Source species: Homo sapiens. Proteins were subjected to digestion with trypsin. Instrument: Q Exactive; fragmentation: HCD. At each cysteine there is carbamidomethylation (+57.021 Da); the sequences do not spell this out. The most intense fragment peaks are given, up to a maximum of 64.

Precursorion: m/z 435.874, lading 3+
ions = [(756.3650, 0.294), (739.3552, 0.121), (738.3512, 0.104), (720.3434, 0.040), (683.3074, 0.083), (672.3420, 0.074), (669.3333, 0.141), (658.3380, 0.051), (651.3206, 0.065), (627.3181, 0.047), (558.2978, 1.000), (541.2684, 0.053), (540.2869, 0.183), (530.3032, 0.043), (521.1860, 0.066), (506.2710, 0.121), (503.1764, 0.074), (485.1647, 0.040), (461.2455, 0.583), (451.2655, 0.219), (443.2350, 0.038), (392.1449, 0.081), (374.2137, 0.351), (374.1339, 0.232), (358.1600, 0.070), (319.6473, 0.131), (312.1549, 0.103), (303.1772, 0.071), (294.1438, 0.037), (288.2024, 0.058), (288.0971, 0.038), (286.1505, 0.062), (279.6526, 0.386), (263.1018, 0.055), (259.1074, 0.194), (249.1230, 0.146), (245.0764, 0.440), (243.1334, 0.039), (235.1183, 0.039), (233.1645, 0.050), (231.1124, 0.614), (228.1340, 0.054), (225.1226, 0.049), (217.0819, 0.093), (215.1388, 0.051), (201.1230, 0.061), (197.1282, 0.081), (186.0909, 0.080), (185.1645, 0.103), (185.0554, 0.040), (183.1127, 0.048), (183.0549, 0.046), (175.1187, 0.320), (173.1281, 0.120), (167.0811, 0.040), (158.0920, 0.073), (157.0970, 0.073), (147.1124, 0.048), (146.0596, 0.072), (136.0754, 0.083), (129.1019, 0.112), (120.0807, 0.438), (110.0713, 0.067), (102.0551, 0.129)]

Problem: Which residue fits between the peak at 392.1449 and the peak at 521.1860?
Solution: The observed gap, 129.0411, agrees with the residue mass of glutamate (E), 129.0426.

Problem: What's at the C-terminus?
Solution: Arginine, i.e. R.

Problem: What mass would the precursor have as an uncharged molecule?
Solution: 1304.600 Da [(m/z − 1.00728) × 3].

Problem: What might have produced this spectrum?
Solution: EFDELNPSAQR - 0.99

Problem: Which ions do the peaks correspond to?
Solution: 558.30 = y5, 461.25 = y4, 245.08 = int(DE), 120.08 = Imm-F, 279.65 = y5^2, 374.21 = y3, 175.12 = y1, 374.13 = b3-H2O, 259.11 = b2-H2O, 540.29 = y5-H2O, 249.12 = a2, 102.06 = a1, 217.08 = int(DE-CO), 392.14 = b3, 672.34 = y6, 503.18 = b4-H2O, 158.09 = y1-NH3, 303.18 = y2, 358.16 = int(DEL), 521.19 = b4, 286.15 = y2-NH3, 263.10 = int(FD), 228.13 = int(LN), 541.27 = y5-NH3, 215.14 = int(EL-CO), 225.12 = int(EL-H2O), 243.13 = int(EL), 443.24 = y4-H2O

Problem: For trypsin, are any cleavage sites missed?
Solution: It has none.

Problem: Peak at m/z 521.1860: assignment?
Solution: The ion at m/z 521.1860 is b4, corresponding to the first 4 residues (EFDE), charge 1+.

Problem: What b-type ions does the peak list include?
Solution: b3 and b4.

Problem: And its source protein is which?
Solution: Sarcoplasmic/endoplasmic reticulum calcium ATPase 2 (ATP2A2, P16615), residues 656 to 666.